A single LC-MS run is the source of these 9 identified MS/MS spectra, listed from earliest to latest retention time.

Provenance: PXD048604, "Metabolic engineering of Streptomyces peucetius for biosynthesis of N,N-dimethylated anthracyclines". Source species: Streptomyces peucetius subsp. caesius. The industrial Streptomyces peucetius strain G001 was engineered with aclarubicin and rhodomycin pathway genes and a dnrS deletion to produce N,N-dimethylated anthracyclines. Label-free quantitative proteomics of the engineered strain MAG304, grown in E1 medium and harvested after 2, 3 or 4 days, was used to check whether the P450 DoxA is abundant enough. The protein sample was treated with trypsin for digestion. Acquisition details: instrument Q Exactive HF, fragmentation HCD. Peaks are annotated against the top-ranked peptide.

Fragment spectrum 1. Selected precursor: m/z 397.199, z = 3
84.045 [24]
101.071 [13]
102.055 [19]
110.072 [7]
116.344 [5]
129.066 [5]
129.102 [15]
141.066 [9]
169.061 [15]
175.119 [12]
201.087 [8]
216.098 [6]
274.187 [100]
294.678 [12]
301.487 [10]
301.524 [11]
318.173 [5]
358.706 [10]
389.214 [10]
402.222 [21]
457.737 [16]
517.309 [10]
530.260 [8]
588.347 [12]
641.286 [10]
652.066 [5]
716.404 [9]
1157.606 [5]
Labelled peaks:
175.119: y1 +R
274.187: y2 +V
389.214: y3 +D
517.309: y4 +K
588.347: y5 +A
294.678: y5(2+)
716.404: y7 +GA
358.706: y7(2+)
402.222: y8(2+) +S
457.737: y9-H2O(2+)
169.061: b2-H2O
102.055: a1
101.071: int(GA-CO)
129.066: int(GA)
201.087: int(AE)
216.098: int(SGA)
84.045: Imm-E-H2O
Potential peptides:
1. EGAESGAAKDVR	firm, 99%
Chemical formula: C47H80N16O20 | Source protein: Xylose isomerase (xylA, A0ABY6IF71) | Measured neutral mass: 1188.575 Da

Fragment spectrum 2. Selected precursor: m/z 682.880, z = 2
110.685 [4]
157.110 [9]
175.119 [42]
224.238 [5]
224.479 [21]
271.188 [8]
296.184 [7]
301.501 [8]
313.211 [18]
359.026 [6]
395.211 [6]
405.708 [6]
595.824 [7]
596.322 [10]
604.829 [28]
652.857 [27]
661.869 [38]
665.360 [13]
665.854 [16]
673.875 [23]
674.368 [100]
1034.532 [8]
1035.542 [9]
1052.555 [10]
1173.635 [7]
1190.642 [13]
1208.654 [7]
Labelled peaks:
175.119: y1 +R
1052.555: y10
1208.654: y11 +R
604.829: y11(2+)
313.211: b2 +RR
1190.642: b11
595.824: b11(2+)
157.110: y1-H2O
1034.532: y10-H2O
596.322: y11-NH3(2+)
296.184: b2-NH3
395.211: b7-NH3(2+)
673.875: precursor-H2O(2+)
674.368: precursor-NH3(2+)
1035.542: y10-H2O M+1
Potential peptides:
1. RREIGHGALAER	good, 90%
Chemical formula: C56H97N23O17 | Source protein: Polyribonucleotide nucleotidyltransferase (pnp, A0ABY6IDH1) | Measured neutral mass: 1363.745 Da

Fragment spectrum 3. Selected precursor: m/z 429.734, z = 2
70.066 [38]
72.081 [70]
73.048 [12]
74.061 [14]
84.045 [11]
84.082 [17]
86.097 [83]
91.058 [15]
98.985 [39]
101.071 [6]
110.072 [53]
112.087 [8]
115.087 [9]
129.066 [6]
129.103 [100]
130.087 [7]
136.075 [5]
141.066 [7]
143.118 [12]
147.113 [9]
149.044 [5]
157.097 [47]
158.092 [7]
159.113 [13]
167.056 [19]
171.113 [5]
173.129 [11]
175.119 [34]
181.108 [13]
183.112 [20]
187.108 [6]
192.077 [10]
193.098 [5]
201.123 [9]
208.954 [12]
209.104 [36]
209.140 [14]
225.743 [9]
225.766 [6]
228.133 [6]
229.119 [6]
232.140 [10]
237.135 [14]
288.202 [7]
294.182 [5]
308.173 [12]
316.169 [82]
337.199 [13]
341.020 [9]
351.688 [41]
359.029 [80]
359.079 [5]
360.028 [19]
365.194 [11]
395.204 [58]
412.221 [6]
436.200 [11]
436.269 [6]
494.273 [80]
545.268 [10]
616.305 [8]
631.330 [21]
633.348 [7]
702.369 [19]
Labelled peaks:
175.119: y1 +R
232.140: y2 +G
395.204: y3 +Y
494.273: y4 +V
631.330: y5 +H
316.169: y5(2+)
702.369: y6 +A
351.688: y6(2+)
157.097: b2 +GV
228.133: b3 +A
365.194: b4 +H
158.092: y1-NH3
129.103: a2
337.199: a4
143.118: int(VA-CO)
171.113: int(VA)
181.108: int(AH-CO)
209.104: int(AH)
209.140: int(HV-CO)
237.135: int(HV)
308.173: int(VAH)
72.081: Imm-V
110.072: Imm-H
112.087: Imm-R-NH3
136.075: Imm-Y
Potential peptides:
1. GVAHVYGR	firm, 99%
Chemical formula: C38H59N13O10 | Source protein: NAD(P)/FAD-dependent oxidoreductase (OGH68_17245, A0ABY6IB34) | Measured neutral mass: 857.453 Da

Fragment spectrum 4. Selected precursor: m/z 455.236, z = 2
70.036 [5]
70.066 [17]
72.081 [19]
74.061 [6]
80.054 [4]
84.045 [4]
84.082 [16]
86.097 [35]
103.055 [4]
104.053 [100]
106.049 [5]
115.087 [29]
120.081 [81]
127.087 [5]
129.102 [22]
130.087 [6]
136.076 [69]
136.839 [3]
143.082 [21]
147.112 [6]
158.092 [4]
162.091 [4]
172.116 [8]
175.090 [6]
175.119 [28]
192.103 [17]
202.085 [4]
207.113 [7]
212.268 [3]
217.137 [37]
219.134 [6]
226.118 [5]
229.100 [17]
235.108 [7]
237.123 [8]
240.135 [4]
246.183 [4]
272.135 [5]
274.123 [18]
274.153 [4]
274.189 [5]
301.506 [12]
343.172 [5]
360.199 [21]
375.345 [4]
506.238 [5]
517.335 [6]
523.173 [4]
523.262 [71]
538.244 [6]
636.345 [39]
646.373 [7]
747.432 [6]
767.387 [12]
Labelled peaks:
175.119: y1 +R
360.199: y3 +AN
523.262: y4 +Y
636.345: y5 +L
767.387: y6 +M
143.082: b2 +AA
274.123: b3 +M
158.092: y1-NH3
272.135: y2-NH3
343.172: y3-NH3
506.238: y4-NH3
115.087: a2
207.113: int(YA-CO)
235.108: int(YA)
86.097: Imm-L/I
104.053: Imm-M
136.076: Imm-Y
Potential peptides:
1. AAMLYANR	firm, 99%
Chemical formula: C39H64N12O11S | Measured neutral mass: 908.457 Da

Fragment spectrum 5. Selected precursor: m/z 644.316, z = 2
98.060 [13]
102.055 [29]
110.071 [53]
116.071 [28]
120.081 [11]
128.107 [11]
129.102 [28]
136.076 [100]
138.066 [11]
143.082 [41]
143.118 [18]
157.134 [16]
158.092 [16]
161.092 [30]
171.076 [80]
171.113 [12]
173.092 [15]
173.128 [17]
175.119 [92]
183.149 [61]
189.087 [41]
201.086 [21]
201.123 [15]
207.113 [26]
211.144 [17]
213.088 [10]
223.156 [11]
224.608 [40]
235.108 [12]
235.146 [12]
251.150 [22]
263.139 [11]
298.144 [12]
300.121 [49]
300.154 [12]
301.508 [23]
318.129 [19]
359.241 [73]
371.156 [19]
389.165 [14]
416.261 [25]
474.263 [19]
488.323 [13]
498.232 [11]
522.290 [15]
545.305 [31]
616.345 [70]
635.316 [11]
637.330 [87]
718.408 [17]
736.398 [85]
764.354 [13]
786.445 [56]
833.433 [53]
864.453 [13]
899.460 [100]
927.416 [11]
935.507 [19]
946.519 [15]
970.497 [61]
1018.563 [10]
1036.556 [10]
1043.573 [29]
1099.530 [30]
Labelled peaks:
175.119: y1 +R
359.241: y3 +AI
474.263: y4 +D
637.330: y5 +Y
736.398: y6 +V
899.460: y7 +Y
970.497: y8 +A
1099.530: y9 +E
189.087: b2 +ST
318.129: b3 +E
389.165: b4 +A
158.092: y1-NH3
171.076: b2-H2O
300.121: b3-H2O
371.156: b4-H2O
161.092: a2
635.316: precursor-H2O(2+)
173.092: int(EA-CO)
201.086: int(EA)
207.113: int(AY-CO)
235.108: int(AY)
235.146: int(YV-CO)
263.139: int(YV)
300.154: int(DAI)
102.055: Imm-E
136.076: Imm-Y
Potential peptides:
1. STEAYVYDAIR	firm, 99%
Chemical formula: C57H86N14O20 | Source protein: Acetyl-CoA C-acetyltransferase (OGH68_32580, A0ABY6IFC6) | Measured neutral mass: 1286.617 Da
Likely co-fragmented peptide: SGVPIDTETIVR (2+), giving y6 718.408, y7 833.433, y8 946.519, y9 1043.573

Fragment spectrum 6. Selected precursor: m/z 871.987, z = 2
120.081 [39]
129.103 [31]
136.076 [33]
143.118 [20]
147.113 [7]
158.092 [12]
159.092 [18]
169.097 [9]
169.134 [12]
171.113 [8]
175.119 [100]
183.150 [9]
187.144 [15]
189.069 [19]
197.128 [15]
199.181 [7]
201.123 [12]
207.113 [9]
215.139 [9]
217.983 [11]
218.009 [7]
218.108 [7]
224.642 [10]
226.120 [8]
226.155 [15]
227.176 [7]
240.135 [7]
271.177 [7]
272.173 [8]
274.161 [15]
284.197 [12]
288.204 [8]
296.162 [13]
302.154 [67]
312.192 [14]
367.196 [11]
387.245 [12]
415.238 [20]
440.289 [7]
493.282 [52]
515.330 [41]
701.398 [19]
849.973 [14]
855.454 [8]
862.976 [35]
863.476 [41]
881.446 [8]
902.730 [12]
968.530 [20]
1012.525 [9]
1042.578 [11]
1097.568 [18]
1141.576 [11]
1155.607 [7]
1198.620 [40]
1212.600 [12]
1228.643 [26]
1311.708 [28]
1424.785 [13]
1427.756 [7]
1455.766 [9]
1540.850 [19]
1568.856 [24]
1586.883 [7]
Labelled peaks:
175.119: y1 +R
288.204: y2 +L
515.330: y5 +GGI
701.398: y7 +GE
493.282: y10(2+) +GAR
189.069: b2 +MG
302.154: b3 +I
415.238: b4 +L
1042.578: b10
1228.643: b12 +GE
1455.766: b15 +GGI
1568.856: b16 +L
158.092: y1-NH3
271.177: y2-NH3
968.530: y10-NH3
1097.568: y11-NH3
1198.620: y12-NH3
1311.708: y13-NH3
1424.785: y14-NH3
274.161: a3
387.245: a4
1540.850: a16
862.976: precursor-H2O(2+)
863.476: precursor-NH3(2+)
143.118: int(GI-CO)
171.113: int(GI)
187.144: int(LT-CO)
197.128: int(LT-H2O)
199.181: int(IL-CO)
215.139: int(LT)
227.176: int(IL)
284.197: int(GIL)
Potential peptides:
1. MGILLTEGARGEGGILR	firm, 99%
Chemical formula: C74H131N23O23S | Source protein: Succinate dehydrogenase flavoprotein subunit (sdhA, A0ABY6ICP4) | Measured neutral mass: 1741.959 Da

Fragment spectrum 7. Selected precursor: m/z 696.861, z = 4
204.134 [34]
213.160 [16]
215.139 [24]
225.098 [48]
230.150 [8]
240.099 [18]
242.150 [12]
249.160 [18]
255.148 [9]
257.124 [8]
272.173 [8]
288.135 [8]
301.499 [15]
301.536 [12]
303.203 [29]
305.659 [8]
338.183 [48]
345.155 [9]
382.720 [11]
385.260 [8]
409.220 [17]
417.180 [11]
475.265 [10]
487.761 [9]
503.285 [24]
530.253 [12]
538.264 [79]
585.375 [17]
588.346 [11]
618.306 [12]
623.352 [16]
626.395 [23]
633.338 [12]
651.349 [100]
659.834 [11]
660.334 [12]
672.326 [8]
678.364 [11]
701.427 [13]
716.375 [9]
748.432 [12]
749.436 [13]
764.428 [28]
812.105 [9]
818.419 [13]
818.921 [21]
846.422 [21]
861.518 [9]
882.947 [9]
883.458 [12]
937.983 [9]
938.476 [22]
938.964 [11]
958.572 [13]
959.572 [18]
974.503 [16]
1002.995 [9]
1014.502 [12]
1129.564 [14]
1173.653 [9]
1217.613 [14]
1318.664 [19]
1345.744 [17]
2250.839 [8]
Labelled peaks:
204.134: y2 +GK
303.203: y3 +V
503.285: y5 +AE
618.306: y6 +D
846.422: y8 +VE
974.503: y9 +K
487.761: y9(2+)
1217.613: y11 +GW
1318.664: y12 +T
659.834: y12(2+)
716.375: y13(2+) +I
818.419: y15(2+) +GF
882.947: y16(2+) +E
225.098: b2 +SH
338.183: b3 +I
409.220: b4 +A
538.264: b5 +E
651.349: b6 +I
764.428: b7 +L
382.720: b7(2+)
937.983: y17-H2O(2+)
633.338: b6-H2O
623.352: a6
215.139: int(IT)
242.150: int(LQ)
257.124: int(QQ)
345.155: int(TGW)
660.334: y12(2+) M+1
818.921: y15(2+) M+1
Potential peptides:
1. SHIAEILQQEGFITGWKVEDAEVGK	firm, 99%
Chemical formula: C125H194N32O40 | Source protein: Small ribosomal subunit protein uS8 (rpsH, A0ABY6IA48) | Measured neutral mass: 2783.415 Da
Likely co-fragmented peptide: IVTGAYHGTVEPLYSLIPR (3+), giving b2 213.160, y2 272.173, y5 585.375, y6 748.432, y7 861.518, y8 958.572

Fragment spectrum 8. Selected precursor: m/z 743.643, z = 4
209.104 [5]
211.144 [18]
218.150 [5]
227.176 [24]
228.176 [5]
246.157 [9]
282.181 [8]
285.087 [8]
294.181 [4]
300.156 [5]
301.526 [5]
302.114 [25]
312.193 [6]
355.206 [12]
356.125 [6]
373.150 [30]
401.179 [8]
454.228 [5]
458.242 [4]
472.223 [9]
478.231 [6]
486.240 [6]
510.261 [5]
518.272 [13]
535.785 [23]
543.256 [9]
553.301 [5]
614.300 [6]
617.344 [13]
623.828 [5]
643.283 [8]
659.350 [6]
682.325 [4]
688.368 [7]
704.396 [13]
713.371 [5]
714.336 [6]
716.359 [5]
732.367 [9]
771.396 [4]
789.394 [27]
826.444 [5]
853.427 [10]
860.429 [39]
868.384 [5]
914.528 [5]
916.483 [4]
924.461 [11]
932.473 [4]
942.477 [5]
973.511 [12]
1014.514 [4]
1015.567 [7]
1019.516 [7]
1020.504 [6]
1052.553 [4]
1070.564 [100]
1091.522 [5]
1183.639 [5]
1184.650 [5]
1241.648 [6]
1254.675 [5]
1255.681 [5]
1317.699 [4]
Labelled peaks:
218.150: y2 +AK
355.206: y3 +H
518.272: y4 +Y
617.344: y5 +V
732.367: y6 +D
789.394: y7 +G
860.429: y8 +A
973.511: y9 +L
1070.564: y10 +P
535.785: y10(2+)
1183.639: y11 +L
1254.675: y12 +A
227.176: b2 +LL
704.396: b6
914.528: b8 +PL
1015.567: b9 +T
623.828: b11(2+) +C[Carbamidomethyl]A
1317.699: b12 +A
659.350: b12(2+)
942.477: b26(3+)
1052.553: y10-H2O
1020.504: y19-H2O(2+)
209.104: int(HA)
211.144: int(PL)
282.181: int(APL)
294.181: int(PLT-H2O)
300.156: int(DAL)
302.114: int(WD)
312.193: int(PLT)
373.150: int(WDA)
401.179: int(VWD)
454.228: int(PLAGD)
472.223: int(PLTC[Carbamidomethyl])
478.231: int(YDKA)
543.256: int(PLTC[Carbamidomethyl]A)
553.301: int(PLAGDV)
614.300: int(PLTC[Carbamidomethyl]AA)
1184.650: y11 M+1
1255.681: y12 M+1
Potential peptides:
1. LLYDKAPLTC[Carbamidomethyl]AAVWDALPLAGDVYHAK	firm, 99%
Chemical formula: C138H211N33O38S | Measured neutral mass: 2970.543 Da

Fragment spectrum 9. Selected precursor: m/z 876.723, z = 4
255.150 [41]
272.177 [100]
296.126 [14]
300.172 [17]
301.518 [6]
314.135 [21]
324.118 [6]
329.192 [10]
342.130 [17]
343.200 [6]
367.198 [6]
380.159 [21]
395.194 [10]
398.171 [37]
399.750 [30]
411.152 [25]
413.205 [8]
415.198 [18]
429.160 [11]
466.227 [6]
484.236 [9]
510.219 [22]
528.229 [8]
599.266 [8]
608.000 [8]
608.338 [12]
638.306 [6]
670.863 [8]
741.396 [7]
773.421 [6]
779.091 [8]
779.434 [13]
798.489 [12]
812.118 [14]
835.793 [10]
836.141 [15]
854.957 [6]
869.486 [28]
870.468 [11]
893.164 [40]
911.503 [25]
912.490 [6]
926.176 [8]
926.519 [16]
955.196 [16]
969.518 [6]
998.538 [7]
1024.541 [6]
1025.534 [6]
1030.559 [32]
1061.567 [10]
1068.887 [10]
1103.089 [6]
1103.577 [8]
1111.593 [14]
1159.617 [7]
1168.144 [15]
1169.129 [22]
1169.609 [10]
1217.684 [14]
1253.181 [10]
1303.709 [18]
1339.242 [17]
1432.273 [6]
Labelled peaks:
329.192: y3 +PGR
798.489: y7
399.750: y7(2+)
670.863: y12(2+)
854.957: y15(2+) +PRD
911.503: y16(2+) +L
608.000: y16(3+)
1111.593: y20(2+)
741.396: y20(3+)
1168.144: y21(2+) +I
779.091: y21(3+)
1217.684: y22(2+) +V
812.118: y22(3+)
1253.181: y23(2+) +A
835.793: y23(3+)
1303.709: y24(2+) +T
869.486: y24(3+)
1339.242: y25(2+) +A
893.164: y25(3+)
926.176: y26(3+) +V
1432.273: y27(2+) +S
955.196: y27(3+)
1030.559: y29(3+) +PE
1068.887: y30(3+) +D
300.172: b2 +WI
415.198: b3 +D
1103.089: y20-NH3(2+)
1159.617: y21-NH3(2+)
272.177: a2
296.126: int(PES-H2O)
314.135: int(PES)
324.118: int(DPE-H2O)
342.130: int(DPE)
413.205: int(PESV)
429.160: int(DPES)
484.236: int(PESVA)
608.338: y16(3+) M+1
926.519: y26(3+) M+1
Potential peptides:
1. WIDPESVATAVITAIDLPRDAEINDLTVRPGR	good, 90%
Chemical formula: C154H251N43O50 | Measured neutral mass: 3502.863 Da